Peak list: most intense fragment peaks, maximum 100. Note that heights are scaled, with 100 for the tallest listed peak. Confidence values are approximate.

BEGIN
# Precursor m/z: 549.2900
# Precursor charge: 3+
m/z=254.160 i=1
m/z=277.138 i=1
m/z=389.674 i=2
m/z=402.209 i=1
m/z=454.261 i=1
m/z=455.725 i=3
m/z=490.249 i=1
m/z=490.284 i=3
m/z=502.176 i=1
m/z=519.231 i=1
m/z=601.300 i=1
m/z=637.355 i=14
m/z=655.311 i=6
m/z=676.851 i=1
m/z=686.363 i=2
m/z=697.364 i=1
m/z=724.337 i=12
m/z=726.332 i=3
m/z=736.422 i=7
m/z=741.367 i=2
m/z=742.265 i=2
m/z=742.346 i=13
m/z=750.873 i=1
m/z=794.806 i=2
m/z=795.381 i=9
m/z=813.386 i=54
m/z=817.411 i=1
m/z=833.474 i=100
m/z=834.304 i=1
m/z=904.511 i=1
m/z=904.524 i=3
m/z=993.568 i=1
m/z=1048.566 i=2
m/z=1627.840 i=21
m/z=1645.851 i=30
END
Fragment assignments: y3 +K(hib)EK (490.284), y4 +F (637.355), y5 +V (736.422), y6 +P (833.474), y7 +A (904.511), y9 +GS (1048.566), b2 +RP (254.160), b6 (655.311), b7 +S (742.346), b8 +A (813.386), b9(2+) +P (455.725), b7-H2O (724.337), b12-H2O(2+) (676.851), b13-H2O(2+) (741.367), prec (1645.851)
Possible sequences:
  RPESQGSAPVFK(hib)EK (90%)
Formula: C72H116N20O24
Precursor mass error: +0.6 ppm
Explained intensity: 81%
Backbone bonds with an ion: 8 of 13
Protein: Myosin light chain kinase, smooth muscle (Mylk, Q6PDN3)
Protein's organism: Mus musculus
Order taken from the database: R1-P2, E3-Q5, K12-K14

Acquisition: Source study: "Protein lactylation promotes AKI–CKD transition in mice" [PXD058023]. Sampled organism(s): Mus musculus. Kidney tissue ground in liquid nitrogen and lysed in 8 M urea with deacetylase inhibitors (NAM, TSA). Proteins reduced with DTT, alkylated with iodoacetamide and digested with trypsin. Lactyl-lysine peptides enriched, analysed by LC-MS/MS on a timsTOF Pro. Conditions of this sample: material: kidney. Digestion was done with trypsin. Instrument | timsTOF Pro. Note that fragments of known charge are reported as if singly charged.